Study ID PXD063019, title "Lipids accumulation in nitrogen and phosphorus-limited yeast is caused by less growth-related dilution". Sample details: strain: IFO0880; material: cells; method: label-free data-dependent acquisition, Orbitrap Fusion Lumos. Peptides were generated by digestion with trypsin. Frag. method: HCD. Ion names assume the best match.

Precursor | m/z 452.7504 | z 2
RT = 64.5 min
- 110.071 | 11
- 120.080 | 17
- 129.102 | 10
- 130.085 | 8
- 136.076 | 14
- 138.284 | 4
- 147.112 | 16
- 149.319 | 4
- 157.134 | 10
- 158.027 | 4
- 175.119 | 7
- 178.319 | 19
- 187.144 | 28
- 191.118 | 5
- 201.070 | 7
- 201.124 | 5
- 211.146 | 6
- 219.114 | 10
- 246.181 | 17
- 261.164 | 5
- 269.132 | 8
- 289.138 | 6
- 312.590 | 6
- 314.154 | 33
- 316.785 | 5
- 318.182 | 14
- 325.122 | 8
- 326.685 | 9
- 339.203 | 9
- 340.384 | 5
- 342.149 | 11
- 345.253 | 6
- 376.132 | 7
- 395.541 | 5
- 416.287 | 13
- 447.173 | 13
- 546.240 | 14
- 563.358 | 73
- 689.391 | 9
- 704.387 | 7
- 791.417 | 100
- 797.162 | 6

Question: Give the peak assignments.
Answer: {"immonium F": 120.080, "y1-H2O": 129.102, "y1-NH3": 130.085, "y1": 147.112, "int(FA-CO)": 191.118, "int(FA)": 219.114, "y2": 246.181, "a2": 314.154, "int(FAV)": 318.182, "b2": 342.149, "y3": 345.253, "int(C[+125.0477]F)": 376.132, "y4": 416.287, "int(C[+125.0477]FA)": 447.173, "int(C[+125.0477]FAV)": 546.240, "y5": 563.358, "y6": 791.417}

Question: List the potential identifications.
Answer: LC[+125.0477]FAVVK - 99%

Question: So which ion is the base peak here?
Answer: The peak at m/z 791.417 belongs to y6, i.e. the last 6 residues (CFAVVK), charge 1+.